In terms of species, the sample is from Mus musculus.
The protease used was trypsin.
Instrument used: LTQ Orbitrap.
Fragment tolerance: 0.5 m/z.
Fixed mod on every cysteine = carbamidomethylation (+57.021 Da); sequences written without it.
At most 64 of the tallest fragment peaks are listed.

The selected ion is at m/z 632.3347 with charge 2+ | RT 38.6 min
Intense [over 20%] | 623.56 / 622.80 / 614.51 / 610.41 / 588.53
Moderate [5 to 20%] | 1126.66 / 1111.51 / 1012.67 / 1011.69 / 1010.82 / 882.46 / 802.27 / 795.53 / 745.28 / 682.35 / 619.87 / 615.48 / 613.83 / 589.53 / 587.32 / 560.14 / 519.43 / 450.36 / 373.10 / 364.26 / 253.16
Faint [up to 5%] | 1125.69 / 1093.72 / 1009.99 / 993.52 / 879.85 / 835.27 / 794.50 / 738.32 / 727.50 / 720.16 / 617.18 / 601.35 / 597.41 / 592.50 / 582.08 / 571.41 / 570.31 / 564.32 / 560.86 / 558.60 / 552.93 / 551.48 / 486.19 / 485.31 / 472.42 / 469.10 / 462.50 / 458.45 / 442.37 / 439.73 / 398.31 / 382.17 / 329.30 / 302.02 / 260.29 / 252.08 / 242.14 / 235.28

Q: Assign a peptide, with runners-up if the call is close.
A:
* HDESLYGPIVK(+6.02), probability 99%

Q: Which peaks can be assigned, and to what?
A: y2 = 252.08, b2 = 253.16, b3-H2O = 364.26, b6 2+ = 373.10, b3 = 382.17, y4 = 462.50, b4 = 469.10, y5 = 519.43, b5-H2O = 564.32, precursor-H2O 2+ = 623.56, y6 = 682.35, b6 = 745.28, y7 = 795.53, b7 = 802.27, y8 = 882.46, y9-H2O = 993.52, y9 = 1011.69, y9 M+1 = 1012.67, b10 = 1111.51, y10 = 1126.66

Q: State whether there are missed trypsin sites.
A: Zero missed sites.

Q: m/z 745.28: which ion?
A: The peak at m/z 745.28 is b6: the first 6 residues (HDESLY), charge 1+.

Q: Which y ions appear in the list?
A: y2, y4, y5, y6, y7, y8, y9 and y10.